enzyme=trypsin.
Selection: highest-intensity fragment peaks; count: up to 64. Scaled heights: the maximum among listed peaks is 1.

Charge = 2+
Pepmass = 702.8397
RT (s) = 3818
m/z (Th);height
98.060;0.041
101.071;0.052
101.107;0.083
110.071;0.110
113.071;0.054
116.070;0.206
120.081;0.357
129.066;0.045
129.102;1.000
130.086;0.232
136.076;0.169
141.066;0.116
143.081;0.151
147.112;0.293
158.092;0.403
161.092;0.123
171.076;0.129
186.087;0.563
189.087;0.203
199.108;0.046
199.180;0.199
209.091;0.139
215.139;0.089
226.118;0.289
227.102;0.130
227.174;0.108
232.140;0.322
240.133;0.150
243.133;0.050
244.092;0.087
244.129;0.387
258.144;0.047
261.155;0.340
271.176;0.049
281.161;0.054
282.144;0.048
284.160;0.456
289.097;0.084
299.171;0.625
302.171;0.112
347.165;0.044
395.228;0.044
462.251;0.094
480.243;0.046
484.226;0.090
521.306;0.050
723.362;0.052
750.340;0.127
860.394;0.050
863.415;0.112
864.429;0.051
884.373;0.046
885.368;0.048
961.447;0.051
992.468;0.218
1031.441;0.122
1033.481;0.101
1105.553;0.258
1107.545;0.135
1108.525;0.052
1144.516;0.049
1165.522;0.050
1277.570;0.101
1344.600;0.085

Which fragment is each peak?
147.112 -> y1 | 261.155 -> y2 | 521.306 -> y4 | 723.362 -> y6 | 1033.481 -> y8 | 244.129 -> b2 | 884.373 -> b7 | 1031.441 -> b8 | 1144.516 -> b9 | 129.102 -> y1-H2O | 130.086 -> y1-NH3 | 226.118 -> b2-H2O | 227.102 -> b2-NH3 | 101.107 -> a1 | 101.071 -> imm Q | 120.081 -> imm F | 136.076 -> imm Y | 885.368 -> b7 isotope

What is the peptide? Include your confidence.
KDQYFSDFINK (confidence 90%)
Another precursor seems to contribute: NAIIELC[Carbamidomethyl]QSVEK (2+), giving 186.087 -> b2 | 299.171 -> b3 | 462.251 -> y4 | 750.340 -> y6 | 992.468 -> y8 | 1105.553 -> y9